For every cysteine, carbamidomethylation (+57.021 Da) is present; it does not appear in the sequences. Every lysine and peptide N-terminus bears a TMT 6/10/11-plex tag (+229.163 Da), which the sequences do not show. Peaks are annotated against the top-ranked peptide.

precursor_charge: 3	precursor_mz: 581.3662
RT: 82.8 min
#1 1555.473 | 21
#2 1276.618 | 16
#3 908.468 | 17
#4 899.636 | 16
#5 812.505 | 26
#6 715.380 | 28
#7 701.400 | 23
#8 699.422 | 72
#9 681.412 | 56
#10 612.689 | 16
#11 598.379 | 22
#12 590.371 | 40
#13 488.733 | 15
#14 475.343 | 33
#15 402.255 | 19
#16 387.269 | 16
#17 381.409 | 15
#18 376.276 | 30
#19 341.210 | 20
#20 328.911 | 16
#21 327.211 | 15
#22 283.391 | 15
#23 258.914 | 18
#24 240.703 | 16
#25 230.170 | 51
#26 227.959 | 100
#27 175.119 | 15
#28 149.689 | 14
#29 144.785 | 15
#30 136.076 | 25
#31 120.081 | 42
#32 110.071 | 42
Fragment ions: 376.276 [y_1] | 475.343 [y_2] | 590.371 [y_3] | 402.255 [b_2] | 598.379 [b_4] | 699.422 [b_5] | 812.505 [b_6] | 701.400 [y_4-NH3] | 681.412 [b_5-H2O] | 230.170 [cleaved tag]
Plausible peptides:
* ATPVTLVLQDVK: secure, 99%
Precursor error: +0.7 ppm; Explained intensity: 42%; Bond coverage: 7 of 11; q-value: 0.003; Measured neutral mass: 1741.077 Da

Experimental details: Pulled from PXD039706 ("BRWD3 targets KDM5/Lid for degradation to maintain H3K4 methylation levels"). Sample origin: Drosophila melanogaster. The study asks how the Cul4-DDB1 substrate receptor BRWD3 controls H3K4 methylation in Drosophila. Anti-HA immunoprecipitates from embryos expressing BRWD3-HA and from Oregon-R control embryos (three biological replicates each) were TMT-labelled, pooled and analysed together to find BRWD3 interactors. Experimental condition: material: embryos; time: 18-24 h after egg laying; extract: anti-HA immunoprecipitation; mixed conditions: BRWD3-HA IP and Oregon-R control IP, 3 replicates each. The proteins underwent trypsin digestion. The spectra come from Orbitrap Fusion, and fragmentation was by HCD.